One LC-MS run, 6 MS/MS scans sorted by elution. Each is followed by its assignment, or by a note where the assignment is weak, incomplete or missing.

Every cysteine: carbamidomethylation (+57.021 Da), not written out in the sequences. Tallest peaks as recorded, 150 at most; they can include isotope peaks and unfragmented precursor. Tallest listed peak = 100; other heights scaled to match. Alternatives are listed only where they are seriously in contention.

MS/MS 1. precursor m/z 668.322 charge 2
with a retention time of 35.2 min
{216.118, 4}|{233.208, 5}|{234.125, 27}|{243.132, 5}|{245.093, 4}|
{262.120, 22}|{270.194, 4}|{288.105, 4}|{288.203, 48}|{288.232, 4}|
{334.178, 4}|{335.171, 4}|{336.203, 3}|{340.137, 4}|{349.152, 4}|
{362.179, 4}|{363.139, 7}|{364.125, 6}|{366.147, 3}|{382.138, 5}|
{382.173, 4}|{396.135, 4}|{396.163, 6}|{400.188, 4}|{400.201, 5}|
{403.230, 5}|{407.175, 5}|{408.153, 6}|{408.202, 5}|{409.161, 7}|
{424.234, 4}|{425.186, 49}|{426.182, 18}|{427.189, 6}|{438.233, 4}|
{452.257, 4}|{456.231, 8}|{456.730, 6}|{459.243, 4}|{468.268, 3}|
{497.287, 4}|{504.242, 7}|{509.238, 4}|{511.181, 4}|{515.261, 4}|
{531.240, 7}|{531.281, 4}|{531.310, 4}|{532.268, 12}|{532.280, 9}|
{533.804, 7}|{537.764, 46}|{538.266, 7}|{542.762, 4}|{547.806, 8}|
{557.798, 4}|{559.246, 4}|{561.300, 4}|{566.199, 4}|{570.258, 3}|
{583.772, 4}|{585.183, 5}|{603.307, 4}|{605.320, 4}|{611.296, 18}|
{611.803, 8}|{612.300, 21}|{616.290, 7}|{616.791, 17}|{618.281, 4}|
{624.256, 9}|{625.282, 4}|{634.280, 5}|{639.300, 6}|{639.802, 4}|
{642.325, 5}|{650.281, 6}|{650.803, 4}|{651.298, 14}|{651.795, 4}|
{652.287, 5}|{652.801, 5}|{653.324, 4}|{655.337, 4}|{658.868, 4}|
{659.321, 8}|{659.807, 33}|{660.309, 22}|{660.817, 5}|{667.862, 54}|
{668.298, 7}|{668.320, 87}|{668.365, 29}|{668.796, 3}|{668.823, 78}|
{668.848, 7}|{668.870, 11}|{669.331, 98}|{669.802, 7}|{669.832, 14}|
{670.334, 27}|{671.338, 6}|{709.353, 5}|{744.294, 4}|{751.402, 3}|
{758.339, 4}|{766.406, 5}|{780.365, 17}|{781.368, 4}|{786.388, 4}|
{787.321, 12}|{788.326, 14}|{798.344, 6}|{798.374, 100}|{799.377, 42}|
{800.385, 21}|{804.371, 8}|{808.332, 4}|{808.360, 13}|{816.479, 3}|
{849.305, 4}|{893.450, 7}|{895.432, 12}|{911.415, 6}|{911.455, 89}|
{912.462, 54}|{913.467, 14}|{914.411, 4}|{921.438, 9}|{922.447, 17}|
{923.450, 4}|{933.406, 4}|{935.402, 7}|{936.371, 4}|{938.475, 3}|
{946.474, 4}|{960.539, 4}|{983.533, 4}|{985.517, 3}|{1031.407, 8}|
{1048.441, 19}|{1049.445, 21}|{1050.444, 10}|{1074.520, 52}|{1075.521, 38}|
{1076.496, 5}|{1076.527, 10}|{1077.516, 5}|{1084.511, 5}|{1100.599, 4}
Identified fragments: none
Proposed sequence: not identified

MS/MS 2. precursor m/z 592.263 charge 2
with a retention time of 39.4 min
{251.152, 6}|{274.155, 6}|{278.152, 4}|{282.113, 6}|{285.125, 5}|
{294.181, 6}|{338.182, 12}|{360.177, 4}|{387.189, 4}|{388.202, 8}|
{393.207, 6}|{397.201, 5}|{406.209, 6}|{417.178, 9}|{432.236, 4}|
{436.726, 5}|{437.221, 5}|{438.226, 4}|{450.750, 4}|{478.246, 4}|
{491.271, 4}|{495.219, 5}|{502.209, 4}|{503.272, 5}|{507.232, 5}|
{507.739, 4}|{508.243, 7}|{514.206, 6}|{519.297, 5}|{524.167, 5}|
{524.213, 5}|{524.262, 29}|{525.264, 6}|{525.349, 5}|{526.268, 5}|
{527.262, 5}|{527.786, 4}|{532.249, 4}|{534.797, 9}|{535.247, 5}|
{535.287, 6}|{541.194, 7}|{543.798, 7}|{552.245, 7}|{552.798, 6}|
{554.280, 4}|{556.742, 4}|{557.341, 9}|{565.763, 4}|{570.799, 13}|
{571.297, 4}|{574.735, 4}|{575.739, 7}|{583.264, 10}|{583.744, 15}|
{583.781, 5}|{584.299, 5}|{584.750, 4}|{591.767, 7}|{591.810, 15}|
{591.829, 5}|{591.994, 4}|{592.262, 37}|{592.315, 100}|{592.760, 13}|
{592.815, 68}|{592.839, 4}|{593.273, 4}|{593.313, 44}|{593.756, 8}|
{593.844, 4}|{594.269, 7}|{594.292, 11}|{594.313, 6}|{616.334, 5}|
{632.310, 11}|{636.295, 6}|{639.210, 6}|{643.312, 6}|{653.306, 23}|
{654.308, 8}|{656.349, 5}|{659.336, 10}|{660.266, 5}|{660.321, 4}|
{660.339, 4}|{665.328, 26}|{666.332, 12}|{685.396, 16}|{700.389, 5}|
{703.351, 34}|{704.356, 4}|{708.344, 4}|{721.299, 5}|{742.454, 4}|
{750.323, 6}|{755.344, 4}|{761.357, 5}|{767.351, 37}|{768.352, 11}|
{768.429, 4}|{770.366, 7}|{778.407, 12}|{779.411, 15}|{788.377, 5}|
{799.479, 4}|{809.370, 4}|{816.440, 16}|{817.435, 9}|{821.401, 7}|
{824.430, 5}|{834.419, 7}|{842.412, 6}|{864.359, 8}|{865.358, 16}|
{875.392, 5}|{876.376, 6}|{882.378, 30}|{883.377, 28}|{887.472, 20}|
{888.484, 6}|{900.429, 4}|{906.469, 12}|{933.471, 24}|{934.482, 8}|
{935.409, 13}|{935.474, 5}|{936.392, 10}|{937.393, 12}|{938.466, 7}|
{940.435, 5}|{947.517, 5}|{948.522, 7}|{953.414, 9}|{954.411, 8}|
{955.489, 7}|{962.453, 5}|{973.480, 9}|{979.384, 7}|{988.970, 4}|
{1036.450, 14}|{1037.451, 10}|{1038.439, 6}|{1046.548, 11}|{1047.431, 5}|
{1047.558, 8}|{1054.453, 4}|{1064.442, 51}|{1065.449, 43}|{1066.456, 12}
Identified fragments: y2 +YR 338.182, y3 +W 524.262, y4 +E 653.306, y5 +N 767.351, y6 +D 882.378, y7 +A 953.414, y8 +T[Dehydrated] 1036.450, b4 417.178, b6 +NE 660.266, y3-NH3 507.232, y5-NH3 750.323, y6-H2O 864.359, y6-NH3 865.358, y7-H2O 935.409, y7-NH3 936.392, a3 274.155, p-H2O 2+ 583.264, p 2+ 592.262, y3 M+1 525.264, p 2+ M+1 592.760, y4 M+1 654.308, y5 M+1 768.352, y6 M+1 883.377, y7 M+1 954.411, y8 M+1 1037.451
Proposed sequence: FT[Dehydrated]ADNEWYR
Conf.: 90%

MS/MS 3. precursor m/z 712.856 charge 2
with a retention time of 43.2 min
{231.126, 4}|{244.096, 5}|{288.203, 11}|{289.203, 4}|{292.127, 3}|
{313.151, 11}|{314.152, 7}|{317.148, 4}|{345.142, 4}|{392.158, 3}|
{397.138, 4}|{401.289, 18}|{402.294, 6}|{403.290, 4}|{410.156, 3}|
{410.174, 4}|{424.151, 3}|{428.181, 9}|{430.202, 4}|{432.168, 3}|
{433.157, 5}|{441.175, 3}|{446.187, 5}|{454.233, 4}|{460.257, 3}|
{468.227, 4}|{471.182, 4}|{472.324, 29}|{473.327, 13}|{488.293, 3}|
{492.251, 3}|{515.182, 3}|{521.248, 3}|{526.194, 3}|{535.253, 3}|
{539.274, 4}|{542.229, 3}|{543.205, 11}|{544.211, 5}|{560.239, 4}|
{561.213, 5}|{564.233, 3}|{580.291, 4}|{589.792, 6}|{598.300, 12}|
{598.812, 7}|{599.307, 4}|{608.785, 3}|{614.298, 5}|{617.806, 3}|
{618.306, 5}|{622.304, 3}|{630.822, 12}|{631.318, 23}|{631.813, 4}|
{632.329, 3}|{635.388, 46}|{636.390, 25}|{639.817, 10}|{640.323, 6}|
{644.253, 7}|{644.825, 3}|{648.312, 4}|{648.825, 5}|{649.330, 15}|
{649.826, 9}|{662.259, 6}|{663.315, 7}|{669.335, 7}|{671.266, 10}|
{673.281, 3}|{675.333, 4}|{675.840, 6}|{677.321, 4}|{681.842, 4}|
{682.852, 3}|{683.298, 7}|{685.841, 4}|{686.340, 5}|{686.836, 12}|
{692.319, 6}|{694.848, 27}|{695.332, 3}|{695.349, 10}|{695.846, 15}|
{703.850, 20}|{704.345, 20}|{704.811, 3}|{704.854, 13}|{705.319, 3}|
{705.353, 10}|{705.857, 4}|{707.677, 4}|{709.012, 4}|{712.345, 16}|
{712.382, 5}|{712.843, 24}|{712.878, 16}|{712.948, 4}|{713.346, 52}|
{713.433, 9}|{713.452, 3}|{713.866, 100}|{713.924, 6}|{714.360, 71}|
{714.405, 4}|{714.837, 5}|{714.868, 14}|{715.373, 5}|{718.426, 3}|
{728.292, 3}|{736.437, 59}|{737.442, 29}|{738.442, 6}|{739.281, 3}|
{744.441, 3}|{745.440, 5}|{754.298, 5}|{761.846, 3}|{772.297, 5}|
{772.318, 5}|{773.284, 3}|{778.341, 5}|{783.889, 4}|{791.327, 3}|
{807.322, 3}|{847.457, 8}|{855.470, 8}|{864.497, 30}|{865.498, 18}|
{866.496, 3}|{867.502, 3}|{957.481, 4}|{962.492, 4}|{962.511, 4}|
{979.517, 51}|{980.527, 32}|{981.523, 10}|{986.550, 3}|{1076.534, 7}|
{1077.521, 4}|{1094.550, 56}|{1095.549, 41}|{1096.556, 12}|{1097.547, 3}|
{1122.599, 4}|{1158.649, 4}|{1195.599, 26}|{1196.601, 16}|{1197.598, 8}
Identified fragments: none
Proposed sequence: no reliable match

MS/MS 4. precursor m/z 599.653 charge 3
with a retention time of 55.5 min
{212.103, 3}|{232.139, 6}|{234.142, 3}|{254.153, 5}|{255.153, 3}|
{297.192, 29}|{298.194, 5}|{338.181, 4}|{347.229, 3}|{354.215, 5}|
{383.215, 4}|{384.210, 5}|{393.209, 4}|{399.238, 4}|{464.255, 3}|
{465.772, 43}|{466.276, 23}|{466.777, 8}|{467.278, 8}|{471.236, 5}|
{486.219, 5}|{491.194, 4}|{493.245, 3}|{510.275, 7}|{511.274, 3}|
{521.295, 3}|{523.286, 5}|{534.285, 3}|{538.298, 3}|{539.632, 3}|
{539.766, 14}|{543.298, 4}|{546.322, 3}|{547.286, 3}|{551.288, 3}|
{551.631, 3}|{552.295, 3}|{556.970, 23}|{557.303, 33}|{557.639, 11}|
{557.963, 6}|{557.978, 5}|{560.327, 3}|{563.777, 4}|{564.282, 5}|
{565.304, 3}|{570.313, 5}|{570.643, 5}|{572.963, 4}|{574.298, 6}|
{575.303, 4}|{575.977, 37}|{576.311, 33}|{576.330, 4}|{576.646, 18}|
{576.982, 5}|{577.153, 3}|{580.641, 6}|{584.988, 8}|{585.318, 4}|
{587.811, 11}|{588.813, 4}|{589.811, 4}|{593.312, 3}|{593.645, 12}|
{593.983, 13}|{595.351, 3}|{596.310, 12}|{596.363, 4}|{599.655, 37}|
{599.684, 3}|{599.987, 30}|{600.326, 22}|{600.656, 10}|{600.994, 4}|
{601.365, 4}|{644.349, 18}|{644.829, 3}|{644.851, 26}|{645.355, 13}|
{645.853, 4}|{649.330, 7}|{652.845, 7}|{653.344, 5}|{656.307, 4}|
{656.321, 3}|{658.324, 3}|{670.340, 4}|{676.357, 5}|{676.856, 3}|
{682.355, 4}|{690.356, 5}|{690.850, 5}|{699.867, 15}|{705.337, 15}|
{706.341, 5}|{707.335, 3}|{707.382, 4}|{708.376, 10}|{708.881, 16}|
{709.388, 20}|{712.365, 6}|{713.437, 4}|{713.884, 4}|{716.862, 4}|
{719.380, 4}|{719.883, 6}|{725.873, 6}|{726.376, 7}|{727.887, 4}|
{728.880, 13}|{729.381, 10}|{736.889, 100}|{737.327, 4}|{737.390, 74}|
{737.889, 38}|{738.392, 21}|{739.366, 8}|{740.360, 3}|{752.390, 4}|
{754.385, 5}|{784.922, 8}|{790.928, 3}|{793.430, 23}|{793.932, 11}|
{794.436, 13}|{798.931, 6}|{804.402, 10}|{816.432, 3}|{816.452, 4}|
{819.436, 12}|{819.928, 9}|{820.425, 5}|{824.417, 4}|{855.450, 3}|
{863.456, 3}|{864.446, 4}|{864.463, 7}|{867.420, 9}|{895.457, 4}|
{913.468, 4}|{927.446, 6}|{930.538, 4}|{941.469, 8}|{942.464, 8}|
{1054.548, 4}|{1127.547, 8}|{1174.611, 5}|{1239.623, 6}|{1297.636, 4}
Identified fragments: y2 +SK 234.142, y3 +L 347.229, y5 +QA 546.322, y8 +LRD 930.538, y8 2+ 465.772, y9 2+ +D 523.286, y10 +E 1174.611, y10 2+ 587.811, y11 2+ +L 644.349, y12 2+ +Q 708.376, y13 2+ +G 736.889, y14 2+ +L 793.430, y15 3+ +T[Dehydrated] 556.970, y16 2+ +G 863.456, y16 3+ 575.977, b3 +AGT[Dehydrated] 212.103, b6 +LGQ 510.275, b8 +LE 752.390, b9 +D 867.420, b13 2+ 690.356, b14 2+ +A 725.873, y12-NH3 2+ 699.867, y13-H2O 2+ 727.887, y14-NH3 2+ 784.922, b6-NH3 493.245, b14-H2O 2+ 716.862, p-H2O 3+ 593.645, p 3+ 599.655, QLED internal 486.219, y8 2+ M+1 466.276, y8 2+ M+2 466.777, y8 2+ M+3 467.278, b6 M+1 511.274, y15 3+ M+1 557.303, y15 3+ M+2 557.639, y15 3+ M+3 557.978, y16 3+ M+1 576.311, y16 3+ M+2 576.646, y16 3+ M+3 576.982, p-H2O 3+ M+1 593.983, p 3+ M+1 599.987, p 3+ M+2 600.326, p 3+ M+3 600.656, y11 2+ M+1 644.851, y11 2+ M+2 645.355, y11 2+ M+3 645.853, y12 2+ M+1 708.881, y12 2+ M+2 709.388, b14 2+ M+1 726.376, y13 2+ M+1 737.390, y13 2+ M+2 737.889, y13 2+ M+3 738.392, y14 2+ M+1 793.932, y14 2+ M+2 794.436
Proposed sequence: AGT[Dehydrated]LGQLEDLRDQALSK
Conf.: 85%

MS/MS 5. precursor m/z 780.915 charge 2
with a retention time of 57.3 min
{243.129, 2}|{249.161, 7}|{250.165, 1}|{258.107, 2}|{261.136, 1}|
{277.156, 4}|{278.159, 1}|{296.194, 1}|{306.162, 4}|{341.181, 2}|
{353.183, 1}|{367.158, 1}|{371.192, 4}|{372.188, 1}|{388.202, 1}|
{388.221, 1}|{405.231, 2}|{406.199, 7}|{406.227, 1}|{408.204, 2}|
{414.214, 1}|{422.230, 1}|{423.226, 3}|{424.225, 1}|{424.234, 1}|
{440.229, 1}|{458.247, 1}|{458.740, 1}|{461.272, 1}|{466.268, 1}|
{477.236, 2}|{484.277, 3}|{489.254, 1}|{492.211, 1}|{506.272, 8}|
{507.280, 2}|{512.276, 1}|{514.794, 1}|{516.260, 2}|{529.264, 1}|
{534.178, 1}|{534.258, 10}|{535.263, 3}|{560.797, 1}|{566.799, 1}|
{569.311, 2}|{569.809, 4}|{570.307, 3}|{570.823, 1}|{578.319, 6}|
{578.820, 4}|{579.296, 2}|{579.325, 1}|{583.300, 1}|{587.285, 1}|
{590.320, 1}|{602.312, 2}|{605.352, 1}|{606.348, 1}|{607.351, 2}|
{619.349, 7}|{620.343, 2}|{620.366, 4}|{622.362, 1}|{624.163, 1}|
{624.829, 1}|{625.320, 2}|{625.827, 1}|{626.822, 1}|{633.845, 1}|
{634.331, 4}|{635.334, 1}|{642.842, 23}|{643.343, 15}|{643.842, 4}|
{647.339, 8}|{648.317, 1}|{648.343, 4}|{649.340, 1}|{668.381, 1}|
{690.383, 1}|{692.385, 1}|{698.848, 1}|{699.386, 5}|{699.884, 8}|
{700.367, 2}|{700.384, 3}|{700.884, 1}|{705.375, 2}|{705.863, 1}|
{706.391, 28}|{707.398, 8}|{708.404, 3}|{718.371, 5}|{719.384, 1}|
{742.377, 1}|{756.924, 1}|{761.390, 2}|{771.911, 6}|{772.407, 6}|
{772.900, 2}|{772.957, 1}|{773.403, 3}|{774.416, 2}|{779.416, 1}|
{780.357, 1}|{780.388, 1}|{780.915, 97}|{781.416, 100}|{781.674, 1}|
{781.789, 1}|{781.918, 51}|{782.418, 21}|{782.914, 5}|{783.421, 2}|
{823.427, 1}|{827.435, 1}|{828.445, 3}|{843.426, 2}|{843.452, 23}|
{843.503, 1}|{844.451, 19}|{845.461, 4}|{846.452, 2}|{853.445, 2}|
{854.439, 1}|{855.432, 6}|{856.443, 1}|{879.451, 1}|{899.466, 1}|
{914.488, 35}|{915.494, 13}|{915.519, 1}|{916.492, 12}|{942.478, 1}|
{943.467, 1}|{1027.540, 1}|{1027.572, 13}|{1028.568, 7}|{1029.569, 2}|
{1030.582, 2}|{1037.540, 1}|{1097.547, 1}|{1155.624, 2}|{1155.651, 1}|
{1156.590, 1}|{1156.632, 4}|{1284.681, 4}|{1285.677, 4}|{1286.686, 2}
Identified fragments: none
Proposed sequence: none found

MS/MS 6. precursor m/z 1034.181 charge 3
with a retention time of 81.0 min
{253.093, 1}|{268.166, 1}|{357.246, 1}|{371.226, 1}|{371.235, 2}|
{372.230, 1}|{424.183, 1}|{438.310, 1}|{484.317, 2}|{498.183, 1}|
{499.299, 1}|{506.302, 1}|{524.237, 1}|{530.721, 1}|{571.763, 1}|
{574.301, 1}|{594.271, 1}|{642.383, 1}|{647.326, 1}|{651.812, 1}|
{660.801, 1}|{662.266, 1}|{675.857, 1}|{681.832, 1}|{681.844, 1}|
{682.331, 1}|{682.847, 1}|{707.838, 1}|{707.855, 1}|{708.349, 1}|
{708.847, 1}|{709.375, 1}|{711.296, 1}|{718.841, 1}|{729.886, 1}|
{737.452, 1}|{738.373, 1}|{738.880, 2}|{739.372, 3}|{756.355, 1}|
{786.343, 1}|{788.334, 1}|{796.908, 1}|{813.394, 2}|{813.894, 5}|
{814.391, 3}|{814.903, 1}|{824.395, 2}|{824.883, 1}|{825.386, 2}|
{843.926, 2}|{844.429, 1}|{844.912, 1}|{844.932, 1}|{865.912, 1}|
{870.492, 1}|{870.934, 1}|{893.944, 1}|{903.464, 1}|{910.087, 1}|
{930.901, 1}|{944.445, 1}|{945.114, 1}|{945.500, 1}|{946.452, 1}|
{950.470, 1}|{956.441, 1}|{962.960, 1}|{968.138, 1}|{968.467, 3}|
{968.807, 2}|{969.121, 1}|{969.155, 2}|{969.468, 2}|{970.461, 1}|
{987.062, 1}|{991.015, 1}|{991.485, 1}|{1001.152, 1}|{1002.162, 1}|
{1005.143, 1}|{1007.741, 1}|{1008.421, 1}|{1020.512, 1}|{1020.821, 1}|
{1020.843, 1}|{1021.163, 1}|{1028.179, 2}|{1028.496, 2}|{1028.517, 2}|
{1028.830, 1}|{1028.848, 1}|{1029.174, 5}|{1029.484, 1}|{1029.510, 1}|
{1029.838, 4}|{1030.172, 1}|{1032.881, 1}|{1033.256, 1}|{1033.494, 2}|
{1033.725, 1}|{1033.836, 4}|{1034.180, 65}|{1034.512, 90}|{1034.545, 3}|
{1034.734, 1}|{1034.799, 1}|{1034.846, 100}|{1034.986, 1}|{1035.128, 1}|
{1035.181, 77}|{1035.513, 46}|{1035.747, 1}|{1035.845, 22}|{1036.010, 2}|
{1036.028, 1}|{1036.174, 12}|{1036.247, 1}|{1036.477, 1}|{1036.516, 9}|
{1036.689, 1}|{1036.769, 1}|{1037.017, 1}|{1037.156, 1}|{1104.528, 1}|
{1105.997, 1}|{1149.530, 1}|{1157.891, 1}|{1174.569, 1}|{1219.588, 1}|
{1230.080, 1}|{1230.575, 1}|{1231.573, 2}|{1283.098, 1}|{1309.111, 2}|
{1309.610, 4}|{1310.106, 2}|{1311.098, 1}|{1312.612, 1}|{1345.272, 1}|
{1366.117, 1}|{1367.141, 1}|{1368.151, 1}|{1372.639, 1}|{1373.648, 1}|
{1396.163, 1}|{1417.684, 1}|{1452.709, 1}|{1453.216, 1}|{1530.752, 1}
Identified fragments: y3 +PLK 357.246, y5 +GC 574.301, y12 2+ 707.838, y14 2+ +PN 813.394, y21 2+ 1230.080, y23 2+ +GT 1309.111, y26 3+ +ATI 968.138, y27 3+ +V 1001.152, b4 371.226, b5 +I 484.317, b7 +GT 642.383, b9 +ID 870.492, b13 2+ 681.832, b14 2+ +L 738.373, b16 2+ +PN 843.926, b25 2+ 1372.639, y13-NH3 2+ 756.355, b8-H2O 737.452, p-H2O 3+ 1028.179, p-NH3 3+ 1028.496, p 3+ 1034.180, b13 2+ M+1 682.331, b14 2+ M+1 738.880, b16 2+ M+1 844.429, b16 2+ M+2 844.932, p-H2O 3+ M+1 1028.517, p-NH3 3+ M+1 1028.830, p-H2O 3+ M+2 1028.848, p 3+ M+1 1034.512, y21 2+ M+1 1230.575, y23 2+ M+1 1309.610, y23 2+ M+2 1310.106
Proposed sequence: VVATIGTIDHDFALPNPDVCQQLGCPLK with a sodium ion in place of a proton (+21.982 Da); the site is not settled
Conf.: 40%

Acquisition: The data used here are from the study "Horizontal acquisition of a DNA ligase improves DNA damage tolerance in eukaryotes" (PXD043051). Organism: Adineta vaga. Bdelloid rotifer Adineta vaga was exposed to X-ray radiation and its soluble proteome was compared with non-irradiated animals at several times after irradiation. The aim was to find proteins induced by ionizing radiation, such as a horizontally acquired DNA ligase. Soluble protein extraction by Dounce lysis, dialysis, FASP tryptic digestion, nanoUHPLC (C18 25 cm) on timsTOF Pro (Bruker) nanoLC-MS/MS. Experimental condition: material: whole animal soluble protein extract. The protein sample was treated with trypsin for digestion. The spectra were recorded on timsTOF Pro.